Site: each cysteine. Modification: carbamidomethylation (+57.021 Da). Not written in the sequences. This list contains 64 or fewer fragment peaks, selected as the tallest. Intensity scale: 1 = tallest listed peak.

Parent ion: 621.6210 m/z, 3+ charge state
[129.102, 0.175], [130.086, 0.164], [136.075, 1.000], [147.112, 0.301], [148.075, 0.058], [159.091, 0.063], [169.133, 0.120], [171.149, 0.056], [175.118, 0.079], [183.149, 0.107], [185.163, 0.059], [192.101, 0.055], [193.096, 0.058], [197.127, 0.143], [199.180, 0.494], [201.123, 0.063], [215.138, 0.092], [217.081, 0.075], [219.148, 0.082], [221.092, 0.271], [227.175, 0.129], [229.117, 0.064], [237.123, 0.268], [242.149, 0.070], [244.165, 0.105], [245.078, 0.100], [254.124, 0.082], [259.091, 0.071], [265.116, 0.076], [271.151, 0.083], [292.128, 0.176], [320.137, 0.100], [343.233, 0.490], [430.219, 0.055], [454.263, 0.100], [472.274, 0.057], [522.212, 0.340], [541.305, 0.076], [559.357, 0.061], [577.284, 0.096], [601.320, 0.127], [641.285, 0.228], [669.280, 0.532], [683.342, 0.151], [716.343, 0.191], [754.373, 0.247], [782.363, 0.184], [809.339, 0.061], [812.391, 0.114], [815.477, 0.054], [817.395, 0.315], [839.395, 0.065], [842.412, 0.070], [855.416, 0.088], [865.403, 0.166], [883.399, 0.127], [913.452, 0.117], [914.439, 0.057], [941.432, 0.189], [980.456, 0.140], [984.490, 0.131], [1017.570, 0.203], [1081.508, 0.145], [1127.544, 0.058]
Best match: no peptide assigned
Neutral mass: 1861.841 Da

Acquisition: Species listed for the study: Caenorhabditis elegans and Homo sapiens. Cleavage enzyme: trypsin. Acquisition: HCD on Q Exactive HF.